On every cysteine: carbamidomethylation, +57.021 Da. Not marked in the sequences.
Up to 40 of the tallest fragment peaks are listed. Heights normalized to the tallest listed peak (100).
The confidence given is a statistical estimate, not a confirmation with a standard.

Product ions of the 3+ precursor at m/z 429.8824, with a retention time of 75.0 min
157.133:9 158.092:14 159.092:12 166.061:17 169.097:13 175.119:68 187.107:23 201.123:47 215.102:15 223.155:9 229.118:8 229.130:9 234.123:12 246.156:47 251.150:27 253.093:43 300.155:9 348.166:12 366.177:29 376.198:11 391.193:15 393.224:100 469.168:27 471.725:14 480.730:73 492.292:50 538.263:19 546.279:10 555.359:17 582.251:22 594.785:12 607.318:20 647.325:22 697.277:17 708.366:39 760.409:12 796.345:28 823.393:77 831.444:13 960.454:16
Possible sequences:
- VDIHDTDVFAR [0.99]
Molecular formula: C56H86N16O19
Calculated mass: 1286.6255 Da
Matched intensity: 78%
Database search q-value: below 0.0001
Residues the ladder does not order: none
Peak assignments:
y1-17: 158.092
y1: 175.119
a2: 187.107
DI-28 internal: 201.123
b2: 215.102
IH-28 internal: 223.155
DI internal: 229.118
y2-17: 229.130
y2: 246.156
IH internal: 251.150
HD internal: 253.093
DIH internal: 366.177
y3-17: 376.198
y3: 393.224
HDTD internal: 469.168
y8-18^2: 471.725
y8^2: 480.730
y4: 492.292
y10^2: 594.785
y5: 607.318
y6: 708.366
b7: 796.345
y7: 823.393
y8: 960.454
Probable second peptide in the scan: GAVDLALTYHAR/3 at m/z 429.57, with y4 546.279, y5 647.325, y6 760.409, y7 831.444

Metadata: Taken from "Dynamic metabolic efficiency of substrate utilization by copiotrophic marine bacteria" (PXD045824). The study's record names Alteromonas macleodii and Ruegeria pomeroyi DSS-3. Conditions of this sample: strain: DSS-3; material: cells; medium: acetate. Digestion: trypsin. The data come from Orbitrap Fusion.